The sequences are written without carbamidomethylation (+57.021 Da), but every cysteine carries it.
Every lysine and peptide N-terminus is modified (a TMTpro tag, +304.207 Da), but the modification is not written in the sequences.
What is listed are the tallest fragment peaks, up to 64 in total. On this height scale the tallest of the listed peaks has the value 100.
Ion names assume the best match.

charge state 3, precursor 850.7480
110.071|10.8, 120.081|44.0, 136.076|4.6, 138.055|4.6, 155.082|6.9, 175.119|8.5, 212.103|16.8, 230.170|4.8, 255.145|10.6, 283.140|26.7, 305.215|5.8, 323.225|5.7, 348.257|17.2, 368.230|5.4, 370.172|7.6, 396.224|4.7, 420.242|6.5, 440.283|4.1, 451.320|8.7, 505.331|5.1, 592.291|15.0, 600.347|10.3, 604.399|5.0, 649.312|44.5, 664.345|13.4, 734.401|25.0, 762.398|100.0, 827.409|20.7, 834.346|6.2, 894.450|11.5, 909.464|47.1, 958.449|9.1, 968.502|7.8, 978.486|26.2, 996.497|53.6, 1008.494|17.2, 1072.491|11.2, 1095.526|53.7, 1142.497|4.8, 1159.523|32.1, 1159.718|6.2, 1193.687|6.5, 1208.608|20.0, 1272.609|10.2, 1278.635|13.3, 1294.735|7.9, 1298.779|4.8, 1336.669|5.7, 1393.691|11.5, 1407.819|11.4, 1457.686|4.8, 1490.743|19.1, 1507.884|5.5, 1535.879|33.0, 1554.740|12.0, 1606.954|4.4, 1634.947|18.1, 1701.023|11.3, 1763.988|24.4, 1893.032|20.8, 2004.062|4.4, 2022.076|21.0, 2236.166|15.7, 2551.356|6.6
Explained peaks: 175.119: y1 +R, 664.345: y6, 827.409: y7 +Y, 958.449: y8 +M, 1072.491: y9 +N, 1159.523: y10 +S, 1272.609: y11 +I, 1457.686: y14 +GGA, 1554.740: y15 +P, 420.242: b1 +D, 592.291: b3 +GD, 649.312: b4 +G, 762.398: b5 +I, 909.464: b6 +F, 996.497: b7 +S, 1278.635: b11, 600.347: y6-CH4SO, 894.450: y8-CH4SO, 1008.494: y9-CH4SO, 1095.526: y10-CH4SO, 1142.497: y10-NH3, 1208.608: y11-CH4SO, 1336.669: y13-CH4SO, 1393.691: y14-CH4SO, 1490.743: y15-CH4SO, 978.486: b7-H2O, 734.401: a5, 968.502: a7, 155.082: int. PG, 212.103: int. PGG, 283.140: int. PGGA, 396.224: int. PGGAI, 120.081: imm. F, 136.076: imm. Y, 305.215: tag ion
Proposed sequence: DGDGIFSPGGAISNMYSIM[Oxidation]AAR
Match confidence: 0.99
Modified residues: oxidation on M19; Error: +0.3 ppm; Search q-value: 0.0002; Source protein: Glutamate decarboxylase 1 (Gad1, P18088); Residues: 242-263; Neutral mass: 2549.222 Da

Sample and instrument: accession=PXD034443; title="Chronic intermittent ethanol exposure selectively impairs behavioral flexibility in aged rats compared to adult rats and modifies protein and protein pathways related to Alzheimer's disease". Taxon: Rattus norvegicus. The sample: material: hippocampus; time: aged (70 weeks old at start); tmt mix: ethanol gavage and water gavage rats; fraction: 4. The peptides result from digestion with trypsin. For these measurements the instrument was Q Exactive HF.